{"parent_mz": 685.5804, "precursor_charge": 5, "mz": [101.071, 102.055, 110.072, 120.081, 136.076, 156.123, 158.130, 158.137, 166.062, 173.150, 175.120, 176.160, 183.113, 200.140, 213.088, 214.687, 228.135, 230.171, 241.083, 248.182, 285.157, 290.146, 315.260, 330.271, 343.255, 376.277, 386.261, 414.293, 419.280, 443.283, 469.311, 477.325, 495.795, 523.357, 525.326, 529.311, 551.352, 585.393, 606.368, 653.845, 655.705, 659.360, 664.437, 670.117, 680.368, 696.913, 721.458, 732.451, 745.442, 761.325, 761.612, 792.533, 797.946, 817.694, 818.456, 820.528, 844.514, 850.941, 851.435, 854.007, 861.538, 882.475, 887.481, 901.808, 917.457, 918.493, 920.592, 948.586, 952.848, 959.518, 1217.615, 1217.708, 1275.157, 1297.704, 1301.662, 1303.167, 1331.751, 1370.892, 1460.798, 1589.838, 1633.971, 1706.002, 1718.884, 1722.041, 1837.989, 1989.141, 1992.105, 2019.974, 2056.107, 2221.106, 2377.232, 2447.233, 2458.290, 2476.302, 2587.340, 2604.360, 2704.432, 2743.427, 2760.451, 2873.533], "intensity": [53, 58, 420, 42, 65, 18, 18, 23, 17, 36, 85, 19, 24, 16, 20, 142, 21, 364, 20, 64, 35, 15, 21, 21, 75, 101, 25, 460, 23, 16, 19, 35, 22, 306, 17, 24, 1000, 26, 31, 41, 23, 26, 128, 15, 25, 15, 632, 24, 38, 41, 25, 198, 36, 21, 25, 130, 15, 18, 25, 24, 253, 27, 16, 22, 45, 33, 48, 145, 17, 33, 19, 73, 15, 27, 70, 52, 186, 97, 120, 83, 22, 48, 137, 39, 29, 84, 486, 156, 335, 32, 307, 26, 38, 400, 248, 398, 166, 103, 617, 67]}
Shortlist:
- [+229.1629]-LAHLGVQVK[+229.1629]GEDEEENNLEVRETK[+229.1629] (0.99)
Molecular formula: C139[13C]12H250N37[15N]3O49
Mass error: +1.2 ppm
Share of listed intensity explained: 74%
Backbone bonds with an ion: 20 of 23
From protein: Dolichyl-diphosphooligosaccharide--protein glycosyltransferase subunit 1 (RPN1, P04843)
Residues: 81-104
Observed mass: 3422.866 Da
Stretches of unproven order: G10-E11, N17-L18, V20-R21
Peak annotations: 101.071 is Q immonium; 102.055 is E immonium; 110.072 is H immonium; 200.140 is VQ-CO internal; 228.135 is VQ internal; 230.171 is intact tag; 285.157 is GVQ internal; 315.260 is a1; 343.255 is b1; 376.277 is y1; 414.293 is b2; 477.325 is y2; 495.795 is y6^2; 523.357 is a3; 551.352 is b3; 585.393 is QVK[+229.1629] internal; 606.368 is y3; 659.360 is K[+229.1629]GED internal; 664.437 is b4; 721.458 is b5; 745.442 is y4-NH3; 792.533 is a6; 820.528 is b6; 844.514 is y5-NH3; 850.941 is y12-H2O^2; 851.435 is y12-NH3^2; 861.538 is y5; 901.808 is y19^3; 917.457 is y13^2; 920.592 is a7; 948.586 is b7; 1217.708 is y8; 1331.751 is y9; 1460.798 is y10; 1589.838 is y11; 1706.002 is b12; 1718.884 is y12; 2019.974 is y15; 2377.232 is y16; 2458.290 is y17-H2O; 2476.302 is y17; 2587.340 is y18-NH3; 2604.360 is y18; 2743.427 is y20-NH3; 2760.451 is y20; 2873.533 is y21

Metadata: The sample comes from Homo sapiens. Sample details: strain: iPSC line with NKX2-1 GFP and SFTPC tdTomato reporters; material: iPSC-derived alveolar epithelial type 2 cells; genotype: doxycycline-inducible KRAS G12D in AAVS1; extract: whole proteome; tmt mix: doxycycline vs vehicle. Enzymatic digestion was performed using trypsin. MS used: Q Exactive HF-X. Fragments with a clear isotope pattern were recalculated as singly charged ions.